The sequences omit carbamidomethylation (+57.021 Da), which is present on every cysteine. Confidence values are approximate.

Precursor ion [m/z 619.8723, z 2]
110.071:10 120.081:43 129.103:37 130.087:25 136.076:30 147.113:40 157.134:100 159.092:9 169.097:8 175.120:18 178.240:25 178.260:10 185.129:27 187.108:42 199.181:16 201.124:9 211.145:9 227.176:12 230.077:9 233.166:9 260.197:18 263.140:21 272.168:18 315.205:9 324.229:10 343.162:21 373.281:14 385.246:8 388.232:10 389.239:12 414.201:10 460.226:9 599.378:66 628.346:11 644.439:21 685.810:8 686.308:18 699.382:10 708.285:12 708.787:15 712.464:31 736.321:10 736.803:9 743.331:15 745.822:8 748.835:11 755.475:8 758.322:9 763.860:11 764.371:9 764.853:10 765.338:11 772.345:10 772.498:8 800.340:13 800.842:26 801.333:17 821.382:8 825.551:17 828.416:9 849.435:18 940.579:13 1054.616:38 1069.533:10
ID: AINDLLPLLEK
ID confidence: almost certain
Mods: none; Theoretical neutral mass: 1237.7282 Da; Mass error: +1.5 ppm; Intensity explained: 39%; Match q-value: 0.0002; Precursor neutral mass: 1237.730 Da
Peaks accounted for: {"y1-H2O": 129.103, "y1-NH3": 130.087, "y1": 147.113, "a2": 157.134, "b2": 185.129, "int LLP": 324.229, "int IND": 343.162, "y3": 389.239, "b4": 414.201, "y5": 599.378, "y6": 712.464, "y7": 825.551, "y8": 940.579, "y9": 1054.616}

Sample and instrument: The material is from Moorella thermoacetica ATCC 39073. Conditions of this sample: strain: ATCC 39073. Cleaved with trypsin. Instrument: Orbitrap Fusion Lumos (fragmentation by HCD).